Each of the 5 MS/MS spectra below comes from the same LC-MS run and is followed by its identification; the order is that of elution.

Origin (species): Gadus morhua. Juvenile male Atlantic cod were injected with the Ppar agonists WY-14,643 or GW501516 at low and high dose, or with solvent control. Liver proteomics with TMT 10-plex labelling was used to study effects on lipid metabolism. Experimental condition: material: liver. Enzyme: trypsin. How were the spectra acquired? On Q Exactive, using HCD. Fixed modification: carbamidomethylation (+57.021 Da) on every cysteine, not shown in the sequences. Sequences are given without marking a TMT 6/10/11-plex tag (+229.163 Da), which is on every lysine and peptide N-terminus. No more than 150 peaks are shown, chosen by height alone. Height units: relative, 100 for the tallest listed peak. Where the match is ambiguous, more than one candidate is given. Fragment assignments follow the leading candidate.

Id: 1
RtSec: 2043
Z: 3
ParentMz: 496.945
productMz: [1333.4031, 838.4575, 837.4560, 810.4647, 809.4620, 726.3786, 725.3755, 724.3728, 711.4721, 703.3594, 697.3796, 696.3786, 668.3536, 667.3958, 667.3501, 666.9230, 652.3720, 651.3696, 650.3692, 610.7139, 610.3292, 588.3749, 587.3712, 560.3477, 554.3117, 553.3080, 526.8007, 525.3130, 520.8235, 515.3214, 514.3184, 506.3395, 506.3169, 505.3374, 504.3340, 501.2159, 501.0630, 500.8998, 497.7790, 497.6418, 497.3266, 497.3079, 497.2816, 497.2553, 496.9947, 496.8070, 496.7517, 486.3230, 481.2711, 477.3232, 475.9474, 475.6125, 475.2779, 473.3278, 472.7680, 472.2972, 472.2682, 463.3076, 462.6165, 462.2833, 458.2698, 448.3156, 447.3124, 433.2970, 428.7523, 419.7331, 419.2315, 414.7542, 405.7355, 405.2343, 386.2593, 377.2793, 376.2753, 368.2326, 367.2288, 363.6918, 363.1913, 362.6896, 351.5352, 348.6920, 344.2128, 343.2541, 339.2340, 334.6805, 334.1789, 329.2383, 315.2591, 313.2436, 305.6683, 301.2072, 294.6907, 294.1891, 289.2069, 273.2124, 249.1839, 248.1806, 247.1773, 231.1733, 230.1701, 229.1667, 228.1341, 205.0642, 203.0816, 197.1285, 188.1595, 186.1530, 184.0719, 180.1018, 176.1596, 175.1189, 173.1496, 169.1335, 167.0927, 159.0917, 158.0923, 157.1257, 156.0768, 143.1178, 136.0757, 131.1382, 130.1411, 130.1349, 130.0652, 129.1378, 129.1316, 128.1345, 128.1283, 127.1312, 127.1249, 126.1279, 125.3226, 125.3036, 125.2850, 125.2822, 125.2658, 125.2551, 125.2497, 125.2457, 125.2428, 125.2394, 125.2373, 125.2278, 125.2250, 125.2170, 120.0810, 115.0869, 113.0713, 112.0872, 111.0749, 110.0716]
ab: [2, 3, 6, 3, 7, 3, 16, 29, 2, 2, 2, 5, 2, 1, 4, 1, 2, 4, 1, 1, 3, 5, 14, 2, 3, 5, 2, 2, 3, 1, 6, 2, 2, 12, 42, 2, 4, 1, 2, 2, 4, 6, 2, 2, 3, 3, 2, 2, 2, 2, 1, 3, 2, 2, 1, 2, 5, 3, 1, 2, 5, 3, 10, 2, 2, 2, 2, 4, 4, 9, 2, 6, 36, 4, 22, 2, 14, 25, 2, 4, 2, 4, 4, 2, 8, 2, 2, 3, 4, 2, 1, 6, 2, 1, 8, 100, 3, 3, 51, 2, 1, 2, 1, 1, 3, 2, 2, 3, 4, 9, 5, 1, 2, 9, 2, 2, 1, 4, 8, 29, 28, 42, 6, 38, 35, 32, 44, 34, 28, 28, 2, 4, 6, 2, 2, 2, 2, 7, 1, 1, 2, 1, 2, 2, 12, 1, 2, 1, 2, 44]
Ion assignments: y1+ +K (376.2753); y2+ +A (447.3124); y3+ +G (504.3340); y4+ +M(ox) (651.3696); b1+ +H (367.2288); b2+ +W (553.3080); b3+ +G (610.3292); b3++ (305.6683); b4+ +G (667.3501); b4++ (334.1789); b5+ +G (724.3728); b5++ (362.6896); b6+ +L (837.4560); b6++ (419.2315); y3-H2O+ (486.3230); y4-CH4SO+ (587.3712); a1+ (339.2340); a2+ (525.3130); a5+ (696.3786); a6+ (809.4620); precursor-CH4SO+++ (475.2779); int. GGL (228.1341); immonium H (110.0716); immonium W (159.0917); tag ion (230.1701); reporter ion (126.1279); reporter ion (127.1249); reporter ion (127.1312); reporter ion (128.1283); reporter ion (128.1345); reporter ion (129.1316); reporter ion (129.1378); reporter ion (130.1349); reporter ion (130.1411); reporter ion (131.1382); immonium H isotope (111.0749); tag ion isotope (231.1733); b4++ isotope (334.6805); b5++ isotope (363.1913); b5++ 2nd isotope (363.6918); b1+ isotope (368.2326); y1+ isotope (377.2793); b6++ isotope (419.7331); y2+ isotope (448.3156); precursor-CH4SO+++ isotope (475.6125); precursor-CH4SO+++ 2nd isotope (475.9474); y3+ isotope (505.3374); y3+ 2nd isotope (506.3395); b2+ isotope (554.3117); y4-CH4SO+ isotope (588.3749); y4+ isotope (652.3720); b4+ isotope (668.3536); a5+ isotope (697.3796); b5+ isotope (725.3755); b5+ 2nd isotope (726.3786); a6+ isotope (810.4647); b6+ isotope (838.4575)
Proposed sequence: HWGGGLM(ox)GAK with an M+1 precursor (confidence 99%)
PTMs: oxidation on M7

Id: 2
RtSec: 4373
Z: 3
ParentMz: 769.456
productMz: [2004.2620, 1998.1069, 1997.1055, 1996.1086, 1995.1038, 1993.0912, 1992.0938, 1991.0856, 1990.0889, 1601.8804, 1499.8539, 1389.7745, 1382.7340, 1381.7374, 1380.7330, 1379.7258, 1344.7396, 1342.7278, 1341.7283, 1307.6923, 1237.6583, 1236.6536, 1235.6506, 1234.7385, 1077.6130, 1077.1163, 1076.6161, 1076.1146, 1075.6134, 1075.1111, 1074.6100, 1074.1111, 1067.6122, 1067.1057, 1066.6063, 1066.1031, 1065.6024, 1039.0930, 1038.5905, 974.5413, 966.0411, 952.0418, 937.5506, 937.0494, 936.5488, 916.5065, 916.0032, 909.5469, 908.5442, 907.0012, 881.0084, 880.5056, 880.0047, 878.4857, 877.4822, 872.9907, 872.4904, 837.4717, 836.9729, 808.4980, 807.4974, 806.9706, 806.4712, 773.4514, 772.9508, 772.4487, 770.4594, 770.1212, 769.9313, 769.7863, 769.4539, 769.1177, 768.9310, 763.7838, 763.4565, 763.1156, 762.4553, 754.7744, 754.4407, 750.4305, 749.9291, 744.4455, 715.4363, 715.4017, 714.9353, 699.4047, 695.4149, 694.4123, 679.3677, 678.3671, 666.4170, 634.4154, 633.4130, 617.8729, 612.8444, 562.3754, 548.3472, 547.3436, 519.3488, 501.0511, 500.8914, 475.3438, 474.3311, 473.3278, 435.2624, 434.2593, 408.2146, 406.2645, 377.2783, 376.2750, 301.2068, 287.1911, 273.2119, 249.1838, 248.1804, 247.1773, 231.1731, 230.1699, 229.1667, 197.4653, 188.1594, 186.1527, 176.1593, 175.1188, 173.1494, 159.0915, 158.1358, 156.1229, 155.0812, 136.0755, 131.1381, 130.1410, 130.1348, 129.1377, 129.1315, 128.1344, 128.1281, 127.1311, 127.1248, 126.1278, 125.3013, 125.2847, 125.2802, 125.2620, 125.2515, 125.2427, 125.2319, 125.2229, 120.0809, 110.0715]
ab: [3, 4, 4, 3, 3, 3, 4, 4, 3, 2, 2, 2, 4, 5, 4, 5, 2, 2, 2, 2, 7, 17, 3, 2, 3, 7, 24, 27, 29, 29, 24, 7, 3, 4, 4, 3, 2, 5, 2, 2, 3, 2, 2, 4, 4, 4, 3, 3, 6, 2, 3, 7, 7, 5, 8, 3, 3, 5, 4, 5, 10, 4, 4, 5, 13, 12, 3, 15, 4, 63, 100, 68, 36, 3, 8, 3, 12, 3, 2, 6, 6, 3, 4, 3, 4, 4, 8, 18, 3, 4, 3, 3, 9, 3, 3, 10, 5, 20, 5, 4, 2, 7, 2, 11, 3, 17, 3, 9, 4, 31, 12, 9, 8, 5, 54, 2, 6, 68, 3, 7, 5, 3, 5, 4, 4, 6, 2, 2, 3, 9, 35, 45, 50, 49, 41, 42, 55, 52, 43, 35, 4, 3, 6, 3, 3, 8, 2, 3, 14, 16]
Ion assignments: y1+ +K (376.2750); y2+ +V (475.3438); y3+ +S (562.3754); y4+ +A (633.4130); y5+ +E (762.4553); y6+ +D (877.4822); y7+ +K (1234.7385); y7++ (617.8729); y8++ +Y (699.4047); y9++ +T (749.9291); y10++ +I (806.4712); y11++ +F (880.0047); y12++ +I (936.5488); b1+ +G (287.1911); b2+ +F (434.2593); b3+ +I (547.3436); b4+ +F (694.4123); b5+ +I (807.4974); b6+ +T (908.5442); b8++ +YK (714.9353); b9++ +D (772.4487); b10++ +E (836.9729); b11++ +A (872.4904); b12++ +S (916.0032); y5-H2O+ (744.4455); b12-H2O++ (907.0012); a2+ (406.2645); a3+ (519.3488); a4+ (666.4170); precursor-H2O+++ (763.1156); precursor+++ (769.1177); immonium F (120.0809); immonium Y (136.0755); tag ion (230.1699); reporter ion (126.1278); reporter ion (127.1248); reporter ion (127.1311); reporter ion (128.1281); reporter ion (128.1344); reporter ion (129.1315); reporter ion (129.1377); reporter ion (130.1348); reporter ion (130.1410); reporter ion (131.1381); tag ion isotope (231.1731); y1+ isotope (377.2783); b2+ isotope (435.2624); b3+ isotope (548.3472); y4+ isotope (634.4154); b4+ isotope (695.4149); b8++ isotope (715.4363); y9++ isotope (750.4305); precursor-H2O+++ isotope (763.4565); precursor+++ isotope (769.4539); precursor+++ 2nd isotope (769.7863); precursor+++ 3rd isotope (770.1212); b9++ isotope (772.9508); b9++ 2nd isotope (773.4514); y10++ isotope (806.9706); b5+ isotope (808.4980); b10++ isotope (837.4717); b11++ isotope (872.9907); y6+ isotope (878.4857); y11++ isotope (880.5056); y11++ 2nd isotope (881.0084); b6+ isotope (909.5469); b12++ isotope (916.5065); y12++ isotope (937.0494); y12++ 2nd isotope (937.5506)
Proposed sequence: GFIFITYKDEASVK with an M+1 precursor (confidence 99%)
PTMs: only the fixed ones

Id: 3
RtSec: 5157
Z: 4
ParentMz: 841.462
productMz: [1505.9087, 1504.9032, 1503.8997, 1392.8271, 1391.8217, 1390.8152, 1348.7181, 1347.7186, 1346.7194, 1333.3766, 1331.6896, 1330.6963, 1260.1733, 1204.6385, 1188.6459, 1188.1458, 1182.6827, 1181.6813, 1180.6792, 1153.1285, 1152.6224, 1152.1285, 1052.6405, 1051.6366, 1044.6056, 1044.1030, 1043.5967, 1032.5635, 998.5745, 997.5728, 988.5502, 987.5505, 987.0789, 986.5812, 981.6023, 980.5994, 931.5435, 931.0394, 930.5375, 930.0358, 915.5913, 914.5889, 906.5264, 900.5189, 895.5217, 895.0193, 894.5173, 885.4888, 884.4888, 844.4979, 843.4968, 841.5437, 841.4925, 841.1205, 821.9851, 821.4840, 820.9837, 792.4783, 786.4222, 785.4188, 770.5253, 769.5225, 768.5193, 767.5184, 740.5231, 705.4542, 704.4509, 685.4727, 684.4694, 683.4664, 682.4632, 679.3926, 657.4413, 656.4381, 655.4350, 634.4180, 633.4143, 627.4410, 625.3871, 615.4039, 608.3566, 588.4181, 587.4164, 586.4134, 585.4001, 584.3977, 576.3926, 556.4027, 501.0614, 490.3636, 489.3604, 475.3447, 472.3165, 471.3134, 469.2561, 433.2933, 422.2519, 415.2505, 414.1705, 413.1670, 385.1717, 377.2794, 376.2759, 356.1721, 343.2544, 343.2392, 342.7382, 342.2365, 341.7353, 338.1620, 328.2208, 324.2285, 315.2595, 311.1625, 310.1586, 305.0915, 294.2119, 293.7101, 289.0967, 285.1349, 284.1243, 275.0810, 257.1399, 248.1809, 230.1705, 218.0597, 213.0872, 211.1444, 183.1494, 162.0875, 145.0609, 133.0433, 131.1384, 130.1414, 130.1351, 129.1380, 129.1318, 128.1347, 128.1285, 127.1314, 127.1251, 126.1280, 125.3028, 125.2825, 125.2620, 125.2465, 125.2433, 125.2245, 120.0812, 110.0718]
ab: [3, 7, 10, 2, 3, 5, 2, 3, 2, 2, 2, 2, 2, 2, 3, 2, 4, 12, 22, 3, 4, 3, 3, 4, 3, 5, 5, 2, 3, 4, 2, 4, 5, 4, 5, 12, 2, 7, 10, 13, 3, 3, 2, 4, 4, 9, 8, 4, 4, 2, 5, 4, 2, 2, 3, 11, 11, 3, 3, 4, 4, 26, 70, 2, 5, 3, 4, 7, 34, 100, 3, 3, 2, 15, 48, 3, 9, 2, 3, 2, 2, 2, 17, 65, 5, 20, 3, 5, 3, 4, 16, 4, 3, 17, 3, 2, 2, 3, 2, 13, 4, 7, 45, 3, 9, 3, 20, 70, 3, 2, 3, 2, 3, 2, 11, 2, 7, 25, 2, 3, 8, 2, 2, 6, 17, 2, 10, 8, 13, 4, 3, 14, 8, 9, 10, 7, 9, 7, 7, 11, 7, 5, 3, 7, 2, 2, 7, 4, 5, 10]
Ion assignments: y1+ +K (376.2759); y2+ +I (489.3604); y3+ +P (586.4134); y3++ (293.7101); y4+ +P (683.4664); y4++ (342.2365); y5+ +C (843.4968); y5++ (422.2519); y6+ +G (900.5189); y7+ +S (987.5505); b1+ +L (343.2544); b2+ +Q (471.3134); b3+ +I (584.3977); b4+ +A (655.4350); b5+ +L (768.5193); b7+ +PD (980.5994); b8+ +A (1051.6366); b9+ +E (1180.6792); b11+ +PL (1390.8152); b12+ +I (1503.8997); b13++ +H (820.9837); b14++ +F (894.5173); b15++ +A (930.0358); b16++ +L (986.5812); b17++ +N (1043.5967); b19++ +CG (1152.1285); a1+ (315.2595); a3+ (556.4027); a4+ (627.4410); a5+ (740.5231); int. SG (145.0609); int. LP-CO (183.1494); int. LP (211.1444); int. PD (213.0872); int. CG (218.0597); int. HF-CO (257.1399); int. NC (275.0810); int. PDA (284.1243); int. HF (285.1349); int. CGA (289.0967); int. SGC (305.0915); int. PLI (324.2285); int. HFA (356.1721); int. PDAE (413.1670); int. IHFA (469.2561); int. PLIHF (608.3566); int. PLIHFA (679.3926); immonium H (110.0718); immonium F (120.0812); immonium C(cam) (133.0433); tag ion (230.1705); reporter ion (126.1280); reporter ion (127.1251); reporter ion (127.1314); reporter ion (128.1285); reporter ion (128.1347); reporter ion (129.1318); reporter ion (129.1380); reporter ion (130.1351); reporter ion (130.1414); reporter ion (131.1384); y3++ isotope (294.2119); y4++ isotope (342.7382); y4++ 2nd isotope (343.2392); y1+ isotope (377.2794); int. PDAE isotope (414.1705); b2+ isotope (472.3165); y2+ isotope (490.3636); b3+ isotope (585.4001); y3+ isotope (587.4164); y3+ 2nd isotope (588.4181); b4+ isotope (656.4381); b4+ 2nd isotope (657.4413); y4+ isotope (684.4694); y4+ 2nd isotope (685.4727); b5+ isotope (769.5225); b5+ 2nd isotope (770.5253); b13++ isotope (821.4840); b13++ 2nd isotope (821.9851); y5+ isotope (844.4979); b14++ isotope (895.0193); b14++ 2nd isotope (895.5217); b15++ isotope (930.5375); b15++ 2nd isotope (931.0394); b15++ 3rd isotope (931.5435); b7+ isotope (981.6023); b16++ isotope (987.0789); y7+ isotope (988.5502); b17++ isotope (1044.1030); b17++ 2nd isotope (1044.6056); b8+ isotope (1052.6405); b19++ isotope (1152.6224); b19++ 2nd isotope (1153.1285); b9+ isotope (1181.6813); b9+ 2nd isotope (1182.6827); b11+ isotope (1391.8217); b11+ 2nd isotope (1392.8271); b12+ isotope (1504.9032); b12+ 2nd isotope (1505.9087)
Proposed sequence: LQIALPDAEPLIHFALNCGASGCPPIK with an M+2 precursor (confidence 99%)
PTMs: only the fixed ones

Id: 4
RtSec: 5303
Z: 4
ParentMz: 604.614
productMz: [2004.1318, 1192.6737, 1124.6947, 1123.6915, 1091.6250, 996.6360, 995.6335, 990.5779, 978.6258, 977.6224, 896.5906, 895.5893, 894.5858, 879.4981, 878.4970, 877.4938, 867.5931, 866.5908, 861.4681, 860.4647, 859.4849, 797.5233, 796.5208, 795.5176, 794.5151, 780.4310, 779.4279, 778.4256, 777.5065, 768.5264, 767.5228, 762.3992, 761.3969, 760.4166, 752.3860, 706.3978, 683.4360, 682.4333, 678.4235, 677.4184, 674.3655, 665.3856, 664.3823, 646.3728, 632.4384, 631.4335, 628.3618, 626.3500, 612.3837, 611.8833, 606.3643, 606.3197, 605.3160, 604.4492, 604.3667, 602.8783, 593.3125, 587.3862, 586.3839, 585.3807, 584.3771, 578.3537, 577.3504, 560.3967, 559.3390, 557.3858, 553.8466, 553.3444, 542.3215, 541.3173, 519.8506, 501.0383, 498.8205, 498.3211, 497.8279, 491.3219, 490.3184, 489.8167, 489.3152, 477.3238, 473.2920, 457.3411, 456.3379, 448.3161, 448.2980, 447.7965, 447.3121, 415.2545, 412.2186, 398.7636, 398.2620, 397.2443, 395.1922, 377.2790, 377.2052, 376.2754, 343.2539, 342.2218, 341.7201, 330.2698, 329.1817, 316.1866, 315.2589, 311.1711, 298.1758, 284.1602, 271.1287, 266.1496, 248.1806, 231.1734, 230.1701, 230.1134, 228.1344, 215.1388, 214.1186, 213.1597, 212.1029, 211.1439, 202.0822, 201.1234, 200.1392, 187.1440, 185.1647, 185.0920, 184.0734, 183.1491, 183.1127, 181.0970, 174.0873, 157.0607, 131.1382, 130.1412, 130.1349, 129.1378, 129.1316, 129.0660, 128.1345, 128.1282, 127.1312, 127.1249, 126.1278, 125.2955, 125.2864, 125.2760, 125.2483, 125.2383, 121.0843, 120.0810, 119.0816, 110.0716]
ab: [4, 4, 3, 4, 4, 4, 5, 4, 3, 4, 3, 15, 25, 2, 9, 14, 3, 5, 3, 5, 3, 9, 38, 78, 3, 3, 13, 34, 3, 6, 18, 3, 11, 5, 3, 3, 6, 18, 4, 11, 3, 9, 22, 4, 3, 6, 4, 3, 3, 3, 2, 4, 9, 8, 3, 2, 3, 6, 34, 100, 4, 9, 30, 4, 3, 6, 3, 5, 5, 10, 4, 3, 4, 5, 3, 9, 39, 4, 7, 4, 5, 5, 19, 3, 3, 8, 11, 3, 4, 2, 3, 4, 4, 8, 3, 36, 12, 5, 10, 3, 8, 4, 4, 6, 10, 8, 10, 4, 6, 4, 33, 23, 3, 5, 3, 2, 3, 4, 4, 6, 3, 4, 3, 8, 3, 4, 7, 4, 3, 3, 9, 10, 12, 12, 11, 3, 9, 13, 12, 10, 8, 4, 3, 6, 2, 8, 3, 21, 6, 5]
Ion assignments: y1+ +K (376.2754); y2+ +N (490.3184); y3+ +S (577.3504); y4+ +S (664.3823); y5+ +N (778.4256); y6+ +V (877.4938); y7+ +L (990.5779); y8+ +T (1091.6250); y9+ +T (1192.6737); y10++ +V (646.3728); b1+ +L (343.2539); b2+ +L (456.3379); b3+ +E (585.3807); b4+ +P (682.4333); b5+ +L (795.5176); b6+ +V (894.5858); b7+ +T (995.6335); b8+ +Q (1123.6915); y2-NH3+ (473.2920); y3-H2O+ (559.3390); y5-H2O+ (760.4166); y5-NH3+ (761.3969); y6-H2O+ (859.4849); y6-NH3+ (860.4647); b5-H2O+ (777.5065); b7-H2O+ (977.6224); a1+ (315.2589); a3+ (557.3858); a5+ (767.5228); a6+ (866.5908); int. NS-CO (174.0873); int. VT-H2O (183.1127); int. PL-CO (183.1491); int. NS-H2O (184.0734); int. LV-CO (185.1647); int. TL-CO (187.1440); int. QV-CO (200.1392); int. VT (201.1234); int. NS (202.0822); int. PL (211.1439); int. TQ-H2O (212.1029); int. LV (213.1597); int. VN (214.1186); int. TL (215.1388); int. QV (228.1344); int. TQ (230.1134); int. TTL-H2O (298.1758); int. VTQ-H2O (311.1711); int. TTL (316.1866); int. VTQ (329.1817); int. VTTL (415.2545); tag ion (230.1701); reporter ion (126.1278); reporter ion (127.1249); reporter ion (127.1312); reporter ion (128.1282); reporter ion (128.1345); reporter ion (129.1316); reporter ion (129.1378); reporter ion (130.1349); reporter ion (130.1412); reporter ion (131.1382); tag ion isotope (231.1734); y1+ isotope (377.2790); b2+ isotope (457.3411); y2+ isotope (491.3219); y3+ isotope (578.3537); b3+ isotope (586.3839); b3+ 2nd isotope (587.3862); y4+ isotope (665.3856); b4+ isotope (683.4360); y5-NH3+ isotope (762.3992); a5+ isotope (768.5264); y5+ isotope (779.4279); y5+ 2nd isotope (780.4310); b5+ isotope (796.5208); b5+ 2nd isotope (797.5233); y6-NH3+ isotope (861.4681); a6+ isotope (867.5931); y6+ isotope (878.4970); y6+ 2nd isotope (879.4981); b6+ isotope (895.5893); b6+ 2nd isotope (896.5906); b7-H2O+ isotope (978.6258); b7+ isotope (996.6360); b8+ isotope (1124.6947)
Proposed sequence: LLEPLVTQVTTLVNSSNK with an M+1 precursor (confidence 99%)
PTMs: only the fixed ones

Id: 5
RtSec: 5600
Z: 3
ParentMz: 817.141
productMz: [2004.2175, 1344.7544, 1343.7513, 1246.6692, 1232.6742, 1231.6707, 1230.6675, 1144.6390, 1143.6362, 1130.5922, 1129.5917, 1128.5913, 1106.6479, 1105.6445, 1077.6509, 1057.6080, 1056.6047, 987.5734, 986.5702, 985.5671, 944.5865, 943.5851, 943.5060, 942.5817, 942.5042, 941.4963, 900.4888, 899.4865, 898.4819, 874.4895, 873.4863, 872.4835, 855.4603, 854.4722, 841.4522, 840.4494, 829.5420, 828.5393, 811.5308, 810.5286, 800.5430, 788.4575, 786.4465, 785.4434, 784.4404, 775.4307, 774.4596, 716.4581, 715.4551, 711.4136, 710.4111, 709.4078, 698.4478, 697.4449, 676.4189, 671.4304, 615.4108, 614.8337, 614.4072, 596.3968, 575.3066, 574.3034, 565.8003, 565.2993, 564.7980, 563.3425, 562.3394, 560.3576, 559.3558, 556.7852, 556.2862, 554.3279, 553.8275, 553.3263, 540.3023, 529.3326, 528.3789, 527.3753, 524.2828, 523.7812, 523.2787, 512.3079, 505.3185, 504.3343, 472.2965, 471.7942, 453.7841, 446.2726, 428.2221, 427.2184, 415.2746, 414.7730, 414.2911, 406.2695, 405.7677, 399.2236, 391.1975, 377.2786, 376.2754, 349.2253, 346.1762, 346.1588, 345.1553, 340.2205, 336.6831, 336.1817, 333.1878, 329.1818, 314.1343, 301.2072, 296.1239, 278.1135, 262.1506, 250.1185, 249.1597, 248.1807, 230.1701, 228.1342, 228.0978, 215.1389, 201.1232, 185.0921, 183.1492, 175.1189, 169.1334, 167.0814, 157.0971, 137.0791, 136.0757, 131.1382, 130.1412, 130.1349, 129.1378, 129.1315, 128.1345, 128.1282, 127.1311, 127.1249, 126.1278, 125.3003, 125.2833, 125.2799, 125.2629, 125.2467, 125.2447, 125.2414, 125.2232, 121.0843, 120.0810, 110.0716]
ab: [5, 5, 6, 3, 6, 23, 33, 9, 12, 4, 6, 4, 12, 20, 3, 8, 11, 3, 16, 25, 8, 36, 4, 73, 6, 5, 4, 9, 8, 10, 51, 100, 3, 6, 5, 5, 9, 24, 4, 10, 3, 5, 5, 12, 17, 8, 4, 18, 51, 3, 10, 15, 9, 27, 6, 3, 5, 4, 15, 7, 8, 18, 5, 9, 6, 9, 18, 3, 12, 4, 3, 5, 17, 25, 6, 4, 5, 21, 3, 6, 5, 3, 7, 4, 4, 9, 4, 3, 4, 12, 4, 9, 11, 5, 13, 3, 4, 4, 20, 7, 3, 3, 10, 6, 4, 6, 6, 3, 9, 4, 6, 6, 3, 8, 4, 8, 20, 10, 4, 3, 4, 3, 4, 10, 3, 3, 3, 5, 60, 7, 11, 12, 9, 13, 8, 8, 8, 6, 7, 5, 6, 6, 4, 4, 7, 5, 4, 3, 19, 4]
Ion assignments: y1+ +R (175.1189); y2+ +S (262.1506); y3+ +A (333.1878); y4+ +I (446.2726); y5+ +L (559.3558); y7+ +SE (775.4307); y8+ +P (872.4835); y9+ +L (985.5671); y10+ +A (1056.6047); y11+ +S (1143.6362); y12+ +S (1230.6675); y13+ +L (1343.7513); b1+ +A (301.2072); b2+ +L (414.2911); b3+ +L (527.3753); b4+ +S (614.4072); b5+ +T (715.4551); b6+ +I (828.5393); b7+ +N (942.5817); b8+ +Y (1105.6445); y8-H2O+ (854.4722); y8-NH3+ (855.4603); b4-H2O+ (596.3968); b5-H2O+ (697.4449); b6-H2O+ (810.5286); a6+ (800.5430); a8+ (1077.6509); int. PS-CO (157.0971); int. PS-H2O (167.0814); int. PS (185.0921); int. LS (201.1232); int. TI (215.1389); int. IN (228.1342); int. NY-CO (250.1185); int. NY (278.1135); int. PSE-H2O (296.1239); int. PSE (314.1343); int. TIN (329.1818); int. INY (391.1975); int. LPSE (427.2184); int. PSELI (540.3023); immonium Y (136.0757); tag ion (230.1701); reporter ion (126.1278); reporter ion (127.1249); reporter ion (127.1311); reporter ion (128.1282); reporter ion (128.1345); reporter ion (129.1315); reporter ion (129.1378); reporter ion (130.1349); reporter ion (130.1412); reporter ion (131.1382); immonium Y isotope (137.0791); int. LPSE isotope (428.2221); b3+ isotope (528.3789); y5+ isotope (560.3576); b4+ isotope (615.4108); b5-H2O+ isotope (698.4478); b5+ isotope (716.4581); b6-H2O+ isotope (811.5308); b6+ isotope (829.5420); y8+ isotope (873.4863); y8+ 2nd isotope (874.4895); b7+ isotope (943.5851); b7+ 2nd isotope (944.5865); y9+ isotope (986.5702); y9+ 2nd isotope (987.5734); y10+ isotope (1057.6080); b8+ isotope (1106.6479); y11+ isotope (1144.6390); y12+ isotope (1231.6707); y12+ 2nd isotope (1232.6742); y13+ isotope (1344.7544)
Proposed sequence: ALLSTINYLSSALPSELIASR with an M+1 precursor (confidence 90%)
PTMs: only the fixed ones